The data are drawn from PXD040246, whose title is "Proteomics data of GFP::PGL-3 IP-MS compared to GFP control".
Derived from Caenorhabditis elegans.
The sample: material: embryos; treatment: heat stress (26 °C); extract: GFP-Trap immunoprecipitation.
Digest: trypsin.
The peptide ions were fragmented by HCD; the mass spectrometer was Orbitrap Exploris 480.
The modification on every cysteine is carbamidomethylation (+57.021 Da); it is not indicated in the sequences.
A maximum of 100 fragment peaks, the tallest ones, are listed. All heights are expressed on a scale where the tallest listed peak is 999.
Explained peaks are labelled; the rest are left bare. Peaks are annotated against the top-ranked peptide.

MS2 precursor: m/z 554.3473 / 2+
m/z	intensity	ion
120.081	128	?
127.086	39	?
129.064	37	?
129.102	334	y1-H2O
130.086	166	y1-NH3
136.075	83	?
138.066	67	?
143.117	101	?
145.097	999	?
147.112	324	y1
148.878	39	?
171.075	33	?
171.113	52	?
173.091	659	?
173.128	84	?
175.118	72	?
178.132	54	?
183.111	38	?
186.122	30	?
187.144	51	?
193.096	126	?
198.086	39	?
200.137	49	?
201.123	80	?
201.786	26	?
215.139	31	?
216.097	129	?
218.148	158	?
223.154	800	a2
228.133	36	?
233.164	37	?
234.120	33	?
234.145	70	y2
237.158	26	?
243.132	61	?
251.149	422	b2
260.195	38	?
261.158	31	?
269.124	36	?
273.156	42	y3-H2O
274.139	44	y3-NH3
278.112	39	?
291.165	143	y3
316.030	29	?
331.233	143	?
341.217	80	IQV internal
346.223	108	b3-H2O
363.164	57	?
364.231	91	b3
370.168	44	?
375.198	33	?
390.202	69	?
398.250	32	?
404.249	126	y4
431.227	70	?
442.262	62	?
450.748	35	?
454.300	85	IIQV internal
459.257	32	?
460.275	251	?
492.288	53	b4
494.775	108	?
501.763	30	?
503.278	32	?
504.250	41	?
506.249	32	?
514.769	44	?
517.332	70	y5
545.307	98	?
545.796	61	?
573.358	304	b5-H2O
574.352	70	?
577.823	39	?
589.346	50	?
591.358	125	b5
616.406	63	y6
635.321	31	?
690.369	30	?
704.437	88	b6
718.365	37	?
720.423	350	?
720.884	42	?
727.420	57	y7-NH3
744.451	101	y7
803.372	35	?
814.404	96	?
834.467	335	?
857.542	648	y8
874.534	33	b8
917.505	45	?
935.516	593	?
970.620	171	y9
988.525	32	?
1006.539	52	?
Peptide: HIIQVLLGSK
Confidence: 99%
Mods: none
Elemental formula: C51H90N14O13
Theoretical neutral mass: 1106.6812 Da
Precursor mass error: -1.0 ppm
Share of listed intensity explained: 40%
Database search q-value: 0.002
From protein: Guanyl-specific ribonuclease pgl-1 (pgl-1, Q9TZQ3)
Protein positions: 314-323
Species: Caenorhabditis elegans
Observed mass: 1106.680 Da
Residues the ladder does not order: none